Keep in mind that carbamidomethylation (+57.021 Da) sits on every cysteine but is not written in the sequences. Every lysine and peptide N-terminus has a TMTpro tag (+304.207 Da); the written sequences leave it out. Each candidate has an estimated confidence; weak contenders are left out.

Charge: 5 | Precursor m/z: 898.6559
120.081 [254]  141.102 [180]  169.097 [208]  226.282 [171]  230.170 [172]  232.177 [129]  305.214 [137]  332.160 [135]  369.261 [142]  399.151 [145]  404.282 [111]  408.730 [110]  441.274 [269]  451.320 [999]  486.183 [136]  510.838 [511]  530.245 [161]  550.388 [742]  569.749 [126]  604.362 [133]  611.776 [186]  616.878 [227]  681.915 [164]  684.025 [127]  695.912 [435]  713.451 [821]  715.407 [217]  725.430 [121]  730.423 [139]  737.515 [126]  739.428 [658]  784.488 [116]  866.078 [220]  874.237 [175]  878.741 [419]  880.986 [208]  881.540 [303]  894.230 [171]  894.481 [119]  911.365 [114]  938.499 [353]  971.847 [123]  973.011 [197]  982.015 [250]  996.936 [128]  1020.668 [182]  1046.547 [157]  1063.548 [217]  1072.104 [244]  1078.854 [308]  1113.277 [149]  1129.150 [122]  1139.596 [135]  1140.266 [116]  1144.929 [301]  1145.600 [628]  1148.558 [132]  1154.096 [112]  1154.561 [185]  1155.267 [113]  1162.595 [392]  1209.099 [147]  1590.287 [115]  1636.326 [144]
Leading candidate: KPSVPDSASPADDSFVDPGERLY(ph)DLNM(ox)PAYVK
Match confidence: 98%
Mods: phosphorylation on Y23 and oxidation on M27 | Elemental formula: C178[13C]21H310N41[15N]6O65PS | Precursor mass error: +1.1 ppm | Explained intensity: 59% | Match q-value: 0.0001 | From protein: SH2/SH3 adapter protein NCK1 (NCK1, P16333) | Location: 83-114 | Species: Homo sapiens
Peak annotations: imm. F (120.081), int(PA-CO) (141.102), int(PA) (169.097), tag ion (305.214), int(PAY) (332.160), b1++ (369.261), int(PADD) (399.151), y5++ (441.274), y1+ (451.320), int(PADDS) (486.183), b4++ (510.838), y2+ (550.388), b6++ (616.878), b8++ (695.912), y3+ (713.451), b9-H2O++ (730.423), b1+ (737.515), b9++ (739.428), y4+ (784.488), b12++ (880.986), y5+ (881.540), b13++ (938.499), b14-H2O++ (973.011), b14++ (982.015), b4+ (1020.668), b15-H2O++ (1046.547), b24+++ (1078.854), b26+++ (1154.561), b17++ (1162.595)

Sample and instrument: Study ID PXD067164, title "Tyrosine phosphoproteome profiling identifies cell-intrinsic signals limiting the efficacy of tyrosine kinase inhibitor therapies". The material is from Homo sapiens. Experimental condition: material: cultured cancer cells; medium: RPMI-1640 with 10% FBS; extract: phosphotyrosine peptide immunoprecipitation then Fe-NTA enrichment. The proteins underwent trypsin digestion. The instrument was Orbitrap Exploris 480, and the fragmentation method was HCD.